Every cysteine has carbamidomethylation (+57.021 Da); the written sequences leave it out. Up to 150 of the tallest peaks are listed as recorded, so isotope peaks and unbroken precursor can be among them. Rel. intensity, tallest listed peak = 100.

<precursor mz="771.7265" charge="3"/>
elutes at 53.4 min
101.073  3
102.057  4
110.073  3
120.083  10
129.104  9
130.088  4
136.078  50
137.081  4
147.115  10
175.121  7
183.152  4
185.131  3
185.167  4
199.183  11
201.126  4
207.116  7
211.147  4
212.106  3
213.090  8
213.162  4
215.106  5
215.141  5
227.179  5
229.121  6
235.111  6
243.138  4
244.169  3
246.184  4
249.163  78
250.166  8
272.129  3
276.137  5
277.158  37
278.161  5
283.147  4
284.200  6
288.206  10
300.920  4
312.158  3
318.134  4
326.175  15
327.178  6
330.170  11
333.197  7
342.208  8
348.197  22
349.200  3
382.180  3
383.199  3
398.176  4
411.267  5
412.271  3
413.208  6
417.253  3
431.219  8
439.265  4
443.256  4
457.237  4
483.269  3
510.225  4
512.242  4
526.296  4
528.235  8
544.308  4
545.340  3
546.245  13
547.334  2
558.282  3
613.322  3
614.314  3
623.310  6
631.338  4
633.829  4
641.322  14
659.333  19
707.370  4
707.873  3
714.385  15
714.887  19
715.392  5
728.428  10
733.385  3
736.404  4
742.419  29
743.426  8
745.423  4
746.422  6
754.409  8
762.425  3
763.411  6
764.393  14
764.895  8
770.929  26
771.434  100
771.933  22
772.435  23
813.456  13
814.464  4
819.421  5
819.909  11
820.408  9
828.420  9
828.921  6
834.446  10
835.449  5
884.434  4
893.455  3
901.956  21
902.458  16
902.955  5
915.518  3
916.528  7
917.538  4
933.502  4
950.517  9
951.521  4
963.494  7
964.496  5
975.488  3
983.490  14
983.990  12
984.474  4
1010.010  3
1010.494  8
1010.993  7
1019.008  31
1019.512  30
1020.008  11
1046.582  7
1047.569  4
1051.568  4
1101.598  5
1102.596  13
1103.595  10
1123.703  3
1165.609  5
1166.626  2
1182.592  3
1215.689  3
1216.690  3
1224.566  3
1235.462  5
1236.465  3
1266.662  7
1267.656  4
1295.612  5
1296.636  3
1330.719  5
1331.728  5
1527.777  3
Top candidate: YIAYFQNFTNTHAPVEELR
Posterior probability: 99%
Molecular formula: C107H153N27O31
Theoretical neutral mass: 2312.1226 Da
Bonds covered: 16 of 18
Labelled peaks: 101.073 [immonium Q], 102.057 [immonium E], 110.073 [immonium H], 120.083 [immonium F], 136.078 [immonium Y], 137.081 [immonium Y M+1], 175.121 [y1], 185.131 [internal-IA], 201.126 [internal-VE-CO], 207.116 [internal-AY-CO], 215.141 [internal-EL-CO], 229.121 [internal-VE], 235.111 [internal-AY], 243.138 [internal-EL], 249.163 [a2], 250.166 [a2 M+1], 276.137 [internal-FQ], 277.158 [b2], 278.161 [b2 M+1], 288.206 [y2], 348.197 [b3], 349.200 [b3 M+1], 382.180 [internal-AYF], 417.253 [y3], 633.829 [y11++], 707.370 [y12++], 707.873 [y12++ M+1], 742.419 [y6], 743.426 [y6 M+1], 764.393 [y13++], 764.895 [y13++ M+1], 813.456 [y7], 814.464 [y7 M+1], 819.421 [y14-H2O++], 819.909 [y14-NH3++], 820.408 [y14-NH3++ M+1], 828.420 [y14++], 828.921 [y14++ M+1], 884.434 [b15++], 901.956 [y15++], 902.458 [y15++ M+1], 902.955 [y15++ M+2], 950.517 [y8], 951.521 [y8 M+1], 983.490 [y16++], 983.990 [y16++ M+1], 1010.010 [y17-H2O++], 1010.494 [y17-NH3++], 1010.993 [y17-NH3++ M+1], 1019.008 [y17++], 1019.512 [y17++ M+1], 1020.008 [y17++ M+2], 1051.568 [y9], 1165.609 [y10], 1266.662 [y11], 1267.656 [y11 M+1], 1527.777 [y13]
Likely co-fragmented peptide: LPDIGEGIAEGEIVK (2+, m/z 770.43): 147.115 [y1], 211.147 [b2], 246.184 [y2], 326.175 [b3], 439.265 [b4], 545.340 [y5], 745.423 [y7], 1101.598 [y11]

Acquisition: Conditions of this sample: material: bacterial cells; medium: meat simulation medium; time: exponential growth phase. For digestion, trypsin was used. Instrument = Q Exactive HF-X; fragmentation = HCD.